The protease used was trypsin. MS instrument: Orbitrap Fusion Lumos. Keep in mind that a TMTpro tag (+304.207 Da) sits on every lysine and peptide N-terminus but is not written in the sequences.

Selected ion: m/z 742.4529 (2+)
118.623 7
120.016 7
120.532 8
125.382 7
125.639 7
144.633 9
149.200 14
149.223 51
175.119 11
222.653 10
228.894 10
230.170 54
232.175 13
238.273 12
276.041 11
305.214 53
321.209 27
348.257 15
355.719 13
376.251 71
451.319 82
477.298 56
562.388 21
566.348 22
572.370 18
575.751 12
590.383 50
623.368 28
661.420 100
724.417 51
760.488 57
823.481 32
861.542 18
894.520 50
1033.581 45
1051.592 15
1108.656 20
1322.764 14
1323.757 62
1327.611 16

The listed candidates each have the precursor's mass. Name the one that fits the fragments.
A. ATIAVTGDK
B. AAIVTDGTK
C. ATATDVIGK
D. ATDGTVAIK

Candidate A: ATIAVTGDK.

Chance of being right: 99%
Assignments: 451.319: y(1), 566.348: y(2), 623.368: y(3), 724.417: y(4), 823.481: y(5), 894.520: y(6), 1108.656: y(8), 376.251: b(1), 477.298: b(2), 590.383: b(3), 661.420: b(4), 760.488: b(5), 861.542: b(6), 1033.581: b(8), 572.370: b(3)-H2O, 348.257: a(1), 562.388: a(3), 305.214: tag ion